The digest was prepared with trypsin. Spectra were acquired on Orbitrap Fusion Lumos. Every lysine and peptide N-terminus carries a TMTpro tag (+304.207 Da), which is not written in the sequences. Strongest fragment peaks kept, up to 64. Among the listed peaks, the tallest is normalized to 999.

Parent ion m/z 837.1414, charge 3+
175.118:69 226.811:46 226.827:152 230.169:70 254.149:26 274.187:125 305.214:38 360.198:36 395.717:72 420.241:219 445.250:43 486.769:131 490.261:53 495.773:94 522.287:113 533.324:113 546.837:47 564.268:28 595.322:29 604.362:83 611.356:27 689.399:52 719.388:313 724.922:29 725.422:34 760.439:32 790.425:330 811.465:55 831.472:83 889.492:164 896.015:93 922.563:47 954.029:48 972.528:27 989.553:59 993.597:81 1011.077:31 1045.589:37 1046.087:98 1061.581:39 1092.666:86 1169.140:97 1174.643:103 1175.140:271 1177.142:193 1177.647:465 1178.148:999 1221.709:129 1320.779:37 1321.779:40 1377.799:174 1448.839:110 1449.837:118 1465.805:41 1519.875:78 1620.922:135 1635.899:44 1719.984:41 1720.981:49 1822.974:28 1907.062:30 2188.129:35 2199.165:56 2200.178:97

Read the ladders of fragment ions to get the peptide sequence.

Since the precursor at m/z 837.1414 has charge 3+, its neutral mass is 2508.402 Da.

y-ion series, C-terminus onward, starting at 19.018 (water plus a proton):
y1 175.118: +156.100 = R
y2 274.187: +99.069 = V
y4 490.261: +216.074 = perhaps C + L/I, or D + T, or E + S (order unknown)
y5 922.563: +432.302 = K(+304.21)
y6 993.597: +71.034 = A
y7 1092.666: +99.069 = V
y8 1221.709: +129.043 = E
y9 1320.779: +99.070 = V
y10 1377.799: +57.020 = G
y11 1448.839: +71.040 = A
y12 1519.875: +71.036 = A
y13 1620.922: +101.047 = T
y14 1719.984: +99.062 = V
Going from the last y ion to the whole peptide (MH+): 789.43 = residues left unassigned

b ions in order from the N-terminus, measured from a proton (1.007):
b1 420.241: +419.234 = D with the terminal +304.21
b2 533.324: +113.083 = L/I
b3 604.362: +71.038 = A
b4 719.388: +115.026 = D
b5 790.425: +71.037 = A
b6 889.492: +99.067 = V
b8 1061.581: +172.089 = perhaps A + T (order unknown)

Sequence with mass gaps: DLADAVTAAGVEVAK[216.074]VR. L = Leu or Ile.

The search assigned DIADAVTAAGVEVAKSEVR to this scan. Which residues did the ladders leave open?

216.074: SE, 216.075 by calculation
Calculated mass 2508.404 Da; observed 2508.402 Da.

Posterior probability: 99%
Annotated peaks:
175.118	y1
274.187	y2
490.261	y4
922.563	y5
993.597	y6
1092.666	y7
546.837	y7++
1221.709	y8
611.356	y8++
1320.779	y9
1377.799	y10
689.399	y10++
1448.839	y11
724.922	y11++
1519.875	y12
760.439	y12++
1620.922	y13
1719.984	y14
896.015	y15++
1045.589	y18++
420.241	b1
533.324	b2
604.362	b3
719.388	b4
790.425	b5
889.492	b6
1061.581	b8
972.528	b7-H2O
831.472	p-NH3+++
305.214	cleaved tag
725.422	y11++ M+1
1321.779	y9 M+1
1449.837	y11 M+1
1720.981	y14 M+1